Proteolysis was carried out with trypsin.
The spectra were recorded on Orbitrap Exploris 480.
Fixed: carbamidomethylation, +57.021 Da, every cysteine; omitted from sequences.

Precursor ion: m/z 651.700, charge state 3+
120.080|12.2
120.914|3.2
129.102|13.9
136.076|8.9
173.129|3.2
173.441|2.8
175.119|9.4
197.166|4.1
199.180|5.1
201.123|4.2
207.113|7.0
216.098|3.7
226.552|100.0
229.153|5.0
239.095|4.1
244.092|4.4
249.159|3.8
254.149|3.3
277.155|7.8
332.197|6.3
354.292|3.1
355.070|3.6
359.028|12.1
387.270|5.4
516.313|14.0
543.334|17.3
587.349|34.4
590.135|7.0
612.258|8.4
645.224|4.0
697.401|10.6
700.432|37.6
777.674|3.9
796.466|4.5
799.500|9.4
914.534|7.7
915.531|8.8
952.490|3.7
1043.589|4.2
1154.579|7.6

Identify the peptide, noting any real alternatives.
KIIGMPGVNEDVLAEVLR
Certainty: 99%

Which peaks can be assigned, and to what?
175.119 -> y1 | 254.149 -> int(PGV) | 387.270 -> y3 | 516.313 -> y4 | 543.334 -> b5 | 587.349 -> y5 | 612.258 -> int(PGVNED) | 697.401 -> b7 | 700.432 -> y6 | 796.466 -> b8 | 799.500 -> y7 | 914.534 -> y8 | 915.531 -> y8 isotope | 1043.589 -> y9 | 1154.579 -> b11

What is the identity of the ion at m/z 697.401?
The m/z 697.401 peak is b7, meaning the first 7 residues (KIIGMPG), charge 1+.

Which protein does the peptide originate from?
phosphoenolpyruvate carboxykinase (ATP) (CBS1_06525, A0AAE5XC84), residues 90 to 107.

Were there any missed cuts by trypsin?
1, on the C-terminal side of K1.